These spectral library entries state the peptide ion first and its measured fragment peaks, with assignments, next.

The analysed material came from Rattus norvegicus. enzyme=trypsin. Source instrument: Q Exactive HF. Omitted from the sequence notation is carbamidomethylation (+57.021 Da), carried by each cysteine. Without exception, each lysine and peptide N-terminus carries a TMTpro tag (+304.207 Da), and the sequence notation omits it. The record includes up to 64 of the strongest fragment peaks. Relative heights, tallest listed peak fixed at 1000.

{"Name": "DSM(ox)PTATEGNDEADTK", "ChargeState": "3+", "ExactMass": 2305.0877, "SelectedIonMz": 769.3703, "ms2": [[110.071,78],[171.077,51],[171.113,73],[181.097,124],[230.170,104],[231.098,65,"int TE"],[245.077,63,"int DE"],[287.099,50,"int GND"],[300.119,68],[305.215,77,"tag ion"],[323.225,68],[353.182,79],[381.104,48],[388.288,56],[420.242,119,"b1+"],[451.320,579,"y1+"],[489.263,56,"b2-H2O+"],[507.274,193,"b2+"],[552.368,503,"y2+"],[562.317,106],[564.404,231],[590.311,177,"b3-CH4SO+"],[636.299,154,"b3-H2O+"],[649.385,90,"y3-H2O+"],[654.309,1000,"b3+"],[667.395,587,"y3+"],[693.447,209],[720.422,71,"y4-H2O+"],[738.432,527,"y4+"],[741.410,62],[788.411,114,"b5-CH4SO+"],[806.405,97],[817.347,61],[824.414,68,"a5+"],[830.506,298],[834.399,372,"b5-H2O+"],[841.438,66],[845.342,89],[849.464,84,"y5-H2O+"],[852.409,365,"b5+"],[859.449,101,"b6-CH4SO+"],[867.474,200,"y5+"],[877.441,58],[905.435,167,"b6-H2O+"],[923.448,300,"b6+"],[942.485,79],[959.549,49],[960.494,62,"b7-CH4SO+"],[974.386,114],[982.503,122,"y6+"],[988.473,96],[1006.486,128,"b7-H2O+"],[1024.495,162,"b7+"],[1073.593,99],[1089.536,62,"b8-CH4SO+"],[1096.543,49,"y7+"],[1135.534,118,"b8-H2O+"],[1153.557,199,"p++"],[1220.660,99],[1365.639,61,"y10-H2O+"],[1377.647,82],[1381.656,292],[1519.762,75],[1537.784,466]]}
Confidence: firm, 99%

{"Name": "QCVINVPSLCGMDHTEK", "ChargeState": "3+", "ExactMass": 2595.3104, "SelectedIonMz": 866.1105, "ms2": [[110.071,141,"Imm-H"],[228.134,61,"int IN"],[230.170,64],[233.180,53],[280.166,37],[305.215,60,"tag ion"],[433.273,171,"b1+"],[451.320,151,"y1+"],[502.295,51],[565.309,35,"a2+"],[580.363,209,"y2+"],[593.304,300,"b2+"],[601.363,88],[664.378,132,"a3+"],[681.411,378,"y3+"],[692.372,613,"b3+"],[761.296,105],[777.462,48,"a4+"],[800.459,108,"y4-H2O+"],[805.456,476,"b4+"],[818.470,384,"y4+"],[870.358,41],[891.503,65,"a5+"],[898.354,65],[915.485,54,"y5-H2O+"],[919.499,820,"b5+"],[933.496,196,"y5+"],[990.573,97,"a6+"],[999.403,36],[1002.567,58],[1018.568,932,"b6+"],[1064.538,63,"y6+"],[1103.548,40,"y7-H2O+"],[1121.558,244,"y7+"],[1128.445,53],[1202.660,46,"b8+"],[1263.573,36,"y8-H2O+"],[1281.589,244,"y8+"],[1394.673,104,"y9+"],[1400.604,42],[1405.624,37],[1418.622,128],[1423.639,85],[1481.706,101,"y10+"],[1560.748,199,"y11-H2O+"],[1578.758,1000,"y11+"],[1593.930,39],[1677.827,84,"y12+"],[1778.856,44,"b13+"],[1791.869,68,"y13+"],[1887.923,44,"y14-NH3+"],[1904.953,51,"y14+"],[1915.916,66,"b14+"],[2016.964,34,"b15+"],[2146.008,46,"b16+"],[2418.157,139],[2423.173,64],[2435.174,258],[2435.358,59],[2439.188,238],[2440.378,84],[2578.299,215],[2595.492,162],[2596.316,746,"p+"]]}
Confidence: firm, 99%

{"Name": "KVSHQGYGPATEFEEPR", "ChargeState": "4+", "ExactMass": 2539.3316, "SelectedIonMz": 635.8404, "ms2": [[110.071,334,"Imm-H"],[120.081,92,"Imm-F"],[136.076,128,"Imm-Y"],[141.102,76,"int PA-CO"],[155.082,68,"int GP"],[169.097,68,"int PA"],[175.119,115,"y1+"],[230.170,84],[255.146,122,"y2-NH3+"],[272.172,565,"y2+"],[305.215,65,"tag ion"],[323.225,235],[401.215,92,"y3+"],[451.320,147],[530.258,134,"y4+"],[677.326,399,"y5+"],[737.517,71,"b1+"],[788.351,45,"y6-H2O+"],[806.369,322,"y6+"],[836.585,92,"b2+"],[905.606,50,"b3-H2O+"],[907.417,549,"y7+"],[923.618,361,"b3+"],[978.454,365,"y8+"],[1032.682,425,"a4+"],[1042.666,87,"b4-H2O+"],[1057.496,83,"y9-H2O+"],[1060.677,871,"b4+"],[1075.507,509,"y9+"],[1077.703,271],[1090.638,53],[1114.519,82,"y10-H2O+"],[1132.528,504,"y10+"],[1160.740,175,"a5+"],[1171.561,50],[1188.736,524,"b5+"],[1223.702,51],[1226.744,50],[1228.733,51,"b6-NH3+"],[1245.757,1000,"b6+"],[1252.697,52],[1295.592,134,"y11+"],[1305.705,45],[1309.723,99],[1326.681,150],[1352.613,262,"y12+"],[1363.800,148],[1380.826,633,"a7+"],[1408.823,286,"b7+"],[1448.818,95,"b8-NH3+"],[1463.744,52],[1465.843,796,"b8+"],[1562.897,78,"b9+"],[1582.668,63],[1605.937,76,"a10+"],[1632.932,45],[1633.933,87,"b10+"],[1716.970,175,"b11-H2O+"],[1747.756,52],[1846.007,60,"b12-H2O+"],[1864.018,73,"b12+"],[2331.252,48],[2383.218,94],[2539.513,167]]}
Confidence: firm, 99%